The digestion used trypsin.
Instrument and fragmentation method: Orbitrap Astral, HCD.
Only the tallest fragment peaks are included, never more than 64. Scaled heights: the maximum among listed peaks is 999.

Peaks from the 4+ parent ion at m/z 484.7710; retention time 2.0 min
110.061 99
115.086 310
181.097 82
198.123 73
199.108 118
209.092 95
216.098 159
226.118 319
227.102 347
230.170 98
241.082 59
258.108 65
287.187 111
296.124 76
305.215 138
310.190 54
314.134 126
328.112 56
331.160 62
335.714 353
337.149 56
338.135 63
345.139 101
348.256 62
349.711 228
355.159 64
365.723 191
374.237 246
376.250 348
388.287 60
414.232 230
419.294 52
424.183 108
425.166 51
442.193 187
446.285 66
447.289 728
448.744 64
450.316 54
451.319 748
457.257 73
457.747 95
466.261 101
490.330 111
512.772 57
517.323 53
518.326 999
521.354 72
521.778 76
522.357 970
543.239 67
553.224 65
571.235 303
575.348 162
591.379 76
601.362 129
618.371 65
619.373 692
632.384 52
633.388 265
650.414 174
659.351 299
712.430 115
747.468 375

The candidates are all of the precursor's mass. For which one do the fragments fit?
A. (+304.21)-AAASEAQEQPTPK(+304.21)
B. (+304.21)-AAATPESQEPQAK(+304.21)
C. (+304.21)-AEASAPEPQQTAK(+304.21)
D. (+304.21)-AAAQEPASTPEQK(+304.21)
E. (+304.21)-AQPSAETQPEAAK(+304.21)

B
The matched b and y ions number 4 for A, 10 for B, 3 for C, 4 for D and 4 for E.

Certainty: 99%
Assigned peaks: 181.097 (internal-TP-H2O), 198.123 (internal-PQ-CO), 199.108 (internal-TP), 209.092 (internal-PE-H2O), 216.098 (internal-SQ), 226.118 (internal-PQ), 227.102 (internal-PE), 258.108 (internal-QE), 296.124 (internal-PES-H2O), 305.215 (tag ion), 314.134 (internal-PES), 337.149 (internal-QEP-H2O), 345.139 (internal-ESQ), 348.256 (a1+), 355.159 (internal-QEP), 365.723 (y4-NH3++), 374.237 (y4++), 376.250 (b1+), 419.294 (a2+), 442.193 (internal-PESQ), 447.289 (b2+), 451.319 (y1+), 490.330 (a3+), 518.326 (b3+), 522.357 (y2+), 571.235 (internal-PESQE), 591.379 (a4+), 601.362 (b4-H2O+), 619.373 (b4+), 633.388 (y3-NH3+), 650.414 (y3+), 659.351 (y9++), 747.468 (y4+)